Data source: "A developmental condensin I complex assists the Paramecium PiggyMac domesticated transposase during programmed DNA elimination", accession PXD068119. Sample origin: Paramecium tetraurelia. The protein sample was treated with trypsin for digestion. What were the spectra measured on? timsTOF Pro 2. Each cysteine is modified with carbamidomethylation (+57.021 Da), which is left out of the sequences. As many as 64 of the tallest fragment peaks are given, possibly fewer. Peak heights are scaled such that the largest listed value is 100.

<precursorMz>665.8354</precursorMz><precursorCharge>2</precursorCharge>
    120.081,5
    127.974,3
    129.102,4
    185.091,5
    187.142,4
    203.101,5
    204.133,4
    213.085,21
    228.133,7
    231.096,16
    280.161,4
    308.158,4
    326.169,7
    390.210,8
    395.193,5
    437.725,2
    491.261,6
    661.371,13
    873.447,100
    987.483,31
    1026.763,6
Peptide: ETINPDGLTWGK
Conf.: almost certain, 99%
Theoretical neutral mass: 1329.6565 Da
Precursor error: -0.2 ppm
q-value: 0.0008
Neutral mass: 1329.656 Da
Marked peaks:
mz,ion
129.102,y1-H2O
203.101,a2
204.133,y2
213.085,b2-H2O
228.133,int(IN)
231.096,b2
326.169,b3-H2O
390.210,y3
491.261,y4
661.371,y6
873.447,y8
987.483,y9